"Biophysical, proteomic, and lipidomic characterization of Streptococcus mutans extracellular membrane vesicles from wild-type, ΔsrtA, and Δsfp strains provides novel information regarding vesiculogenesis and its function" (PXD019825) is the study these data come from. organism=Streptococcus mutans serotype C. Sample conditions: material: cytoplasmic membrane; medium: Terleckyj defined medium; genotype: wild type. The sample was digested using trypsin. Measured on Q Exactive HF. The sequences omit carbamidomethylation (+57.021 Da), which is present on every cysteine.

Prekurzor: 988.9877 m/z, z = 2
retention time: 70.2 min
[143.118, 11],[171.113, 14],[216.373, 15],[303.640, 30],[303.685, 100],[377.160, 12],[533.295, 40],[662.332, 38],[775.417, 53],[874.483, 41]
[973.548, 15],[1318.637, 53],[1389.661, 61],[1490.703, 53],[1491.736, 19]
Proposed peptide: GITSQTADN(+0.98)DVVIESDLAK
How sure: good
Modifications: deamidation on N9 | Theoretical neutral mass: 1975.9586 Da | Mass error: +1.1 ppm | Explained intensity: 68% | Organism: Streptococcus mutans | Residues the ladder does not order: G1-I2, T3-Q5, D8-D10, S15-K19
Ion assignments: 533.295: y5; 662.332: y6; 775.417: y7; 874.483: y8; 973.548: y9; 1318.637: y12; 1389.661: y13; 1490.703: y14; 171.113: b2; 143.118: a2